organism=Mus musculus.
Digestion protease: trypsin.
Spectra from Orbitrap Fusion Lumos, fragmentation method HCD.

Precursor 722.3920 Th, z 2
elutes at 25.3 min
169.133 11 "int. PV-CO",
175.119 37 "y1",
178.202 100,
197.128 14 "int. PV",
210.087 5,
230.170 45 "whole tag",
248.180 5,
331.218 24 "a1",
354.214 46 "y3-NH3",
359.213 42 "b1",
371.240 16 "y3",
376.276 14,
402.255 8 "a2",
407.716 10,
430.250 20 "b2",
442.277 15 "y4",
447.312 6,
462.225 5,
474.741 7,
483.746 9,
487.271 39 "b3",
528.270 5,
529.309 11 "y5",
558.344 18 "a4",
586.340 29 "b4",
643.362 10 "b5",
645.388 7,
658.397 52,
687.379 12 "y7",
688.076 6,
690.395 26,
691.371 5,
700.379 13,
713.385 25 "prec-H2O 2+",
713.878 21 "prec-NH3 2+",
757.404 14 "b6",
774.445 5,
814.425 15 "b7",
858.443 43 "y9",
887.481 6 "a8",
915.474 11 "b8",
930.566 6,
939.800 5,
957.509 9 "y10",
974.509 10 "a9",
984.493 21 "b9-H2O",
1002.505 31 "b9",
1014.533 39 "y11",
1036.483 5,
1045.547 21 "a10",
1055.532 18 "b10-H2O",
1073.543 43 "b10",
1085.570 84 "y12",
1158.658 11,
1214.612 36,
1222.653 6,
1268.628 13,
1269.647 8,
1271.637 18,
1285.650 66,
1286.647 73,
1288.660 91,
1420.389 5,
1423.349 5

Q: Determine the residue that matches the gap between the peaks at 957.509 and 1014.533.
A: The residue matching the gap of 57.024 is glycine (G), residue mass 57.021.

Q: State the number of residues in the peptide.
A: It contains 13 residues.

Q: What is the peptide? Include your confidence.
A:
- (tmt)-EAGVGNGTSAPVR, 0.99

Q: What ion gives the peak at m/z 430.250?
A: m/z 430.250 is labelled b2, which refers to the first 2 residues (EA), charge 1+.

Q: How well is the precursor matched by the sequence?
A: Since the calculated m/z is 722.3913, the error works out to +1.0 ppm.

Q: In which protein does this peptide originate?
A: m7GpppX diphosphatase (Dcps, Q9DAR7), residues 28 to 40.